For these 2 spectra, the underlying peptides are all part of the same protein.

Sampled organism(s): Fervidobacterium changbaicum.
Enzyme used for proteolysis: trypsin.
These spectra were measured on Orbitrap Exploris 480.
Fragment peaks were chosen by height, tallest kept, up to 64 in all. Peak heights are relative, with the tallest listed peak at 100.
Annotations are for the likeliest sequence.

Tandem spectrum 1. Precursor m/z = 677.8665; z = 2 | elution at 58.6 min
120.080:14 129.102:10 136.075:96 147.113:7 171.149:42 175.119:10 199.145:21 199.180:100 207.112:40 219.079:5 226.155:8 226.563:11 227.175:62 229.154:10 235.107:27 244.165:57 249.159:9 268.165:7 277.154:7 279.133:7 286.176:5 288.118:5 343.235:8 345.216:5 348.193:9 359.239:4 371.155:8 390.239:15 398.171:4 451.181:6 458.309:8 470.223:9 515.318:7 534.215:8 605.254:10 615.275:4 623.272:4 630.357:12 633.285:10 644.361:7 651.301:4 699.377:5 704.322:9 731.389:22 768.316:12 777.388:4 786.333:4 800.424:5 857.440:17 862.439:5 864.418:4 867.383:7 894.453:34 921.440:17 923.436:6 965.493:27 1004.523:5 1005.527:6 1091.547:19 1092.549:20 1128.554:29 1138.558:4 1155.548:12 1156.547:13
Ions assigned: 147.113 y(1) +K, 244.165 y(2) +P, 343.235 y(3) +V, 515.318 y(5) +AT, 644.361 y(6) +E, 731.389 y(7) +S, 894.453 y(8) +Y, 965.493 y(9) +A, 1128.554 y(10) +Y, 227.175 b(2) +LL, 390.239 b(3) +Y, 129.102 y(1)-H2O, 226.155 y(2)-H2O, 199.180 a(2), 207.112 internal-YA-CO, 235.107 internal-YA, 249.159 internal-LY-CO, 277.154 internal-LY, 288.118 internal-SEA, 348.193 internal-LYA, 398.171 internal-YAY, 451.181 internal-AYSE, 136.075 imm(Y)
Assignment: LLYAYSEATVPK (confidence 0.99)
Likely co-fragmented peptide: VVSFGSM[Oxidation]GDVLAR (2+, m/z 677.35): 175.119 y(1), 199.145 b(2), 286.176 b(3), 359.239 y(3), 458.309 y(4), 630.357 y(6), 777.388 y(7), 864.418 y(8), 921.440 y(9), 1155.548 y(11)

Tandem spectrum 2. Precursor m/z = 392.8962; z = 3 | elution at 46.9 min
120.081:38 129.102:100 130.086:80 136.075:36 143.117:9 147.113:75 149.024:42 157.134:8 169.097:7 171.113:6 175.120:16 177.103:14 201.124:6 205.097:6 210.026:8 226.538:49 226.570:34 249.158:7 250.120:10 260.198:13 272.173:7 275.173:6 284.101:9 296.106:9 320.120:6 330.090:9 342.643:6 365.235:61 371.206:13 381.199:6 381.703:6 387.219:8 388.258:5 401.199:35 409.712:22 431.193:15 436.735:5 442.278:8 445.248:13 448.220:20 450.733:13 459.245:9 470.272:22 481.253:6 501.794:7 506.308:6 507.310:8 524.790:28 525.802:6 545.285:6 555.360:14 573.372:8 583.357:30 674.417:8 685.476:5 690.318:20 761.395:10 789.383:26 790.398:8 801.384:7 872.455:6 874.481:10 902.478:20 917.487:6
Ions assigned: 147.113 y(1) +K, 260.198 y(2) +I, 365.235 y(6) 2+, 524.790 y(9) 2+ +GFD, 448.220 b(4), 409.712 b(7) 2+ +VRD, 917.487 b(8) +V, 459.245 b(8) 2+, 129.102 y(1)-H2O, 130.086 y(1)-NH3, 169.097 b(2)-NH3, 431.193 b(4)-NH3, 801.384 b(7)-NH3, 401.199 b(7)-NH3 2+, 450.733 b(8)-NH3 2+, 387.219 p-NH3 3+, 371.206 internal-DVR, 470.272 internal-VRDV, 120.081 imm(F)
Assignment: KGFDVRDVIK (confidence 0.98)

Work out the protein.
Methylmalonyl-CoA carboxyltransferase (CBS1_05640, A0AAE5XBQ1).

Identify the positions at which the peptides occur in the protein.
KGFDVRDVIK (279-288), LLYAYSEATVPK (382-393).

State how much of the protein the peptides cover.
22/514 residues (4%).